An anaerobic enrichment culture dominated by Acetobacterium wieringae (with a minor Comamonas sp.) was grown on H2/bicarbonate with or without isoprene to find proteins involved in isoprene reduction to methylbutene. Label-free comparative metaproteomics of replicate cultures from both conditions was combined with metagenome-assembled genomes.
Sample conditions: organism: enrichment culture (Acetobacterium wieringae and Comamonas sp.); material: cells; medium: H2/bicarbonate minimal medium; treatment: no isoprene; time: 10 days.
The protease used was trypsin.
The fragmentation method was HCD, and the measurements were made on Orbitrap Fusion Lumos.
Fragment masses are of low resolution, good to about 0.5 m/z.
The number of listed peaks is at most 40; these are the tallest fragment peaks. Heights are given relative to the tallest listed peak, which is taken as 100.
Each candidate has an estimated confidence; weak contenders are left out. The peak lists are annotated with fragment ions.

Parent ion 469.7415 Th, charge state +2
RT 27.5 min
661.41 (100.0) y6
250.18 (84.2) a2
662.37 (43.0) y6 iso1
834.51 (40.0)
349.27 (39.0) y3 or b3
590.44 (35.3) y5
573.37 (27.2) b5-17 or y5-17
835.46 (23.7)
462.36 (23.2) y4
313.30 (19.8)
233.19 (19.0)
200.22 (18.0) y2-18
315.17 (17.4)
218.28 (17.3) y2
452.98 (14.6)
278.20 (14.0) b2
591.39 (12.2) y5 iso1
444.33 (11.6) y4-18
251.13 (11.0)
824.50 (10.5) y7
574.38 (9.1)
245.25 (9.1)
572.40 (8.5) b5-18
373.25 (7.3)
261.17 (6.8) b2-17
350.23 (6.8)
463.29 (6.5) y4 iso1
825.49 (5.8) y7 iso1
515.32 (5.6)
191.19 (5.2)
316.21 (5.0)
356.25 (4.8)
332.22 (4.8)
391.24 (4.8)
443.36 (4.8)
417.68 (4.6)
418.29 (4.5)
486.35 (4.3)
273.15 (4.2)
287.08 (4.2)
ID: NYAQIMAK
P(correct): 99%
Modifications: none; Error: -0.7 ppm; Matched intensity: 66%; Bond coverage: 5 of 7; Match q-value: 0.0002; Neutral mass: 937.468 Da; Order not shown by the fragments: I5-M6, A7-K8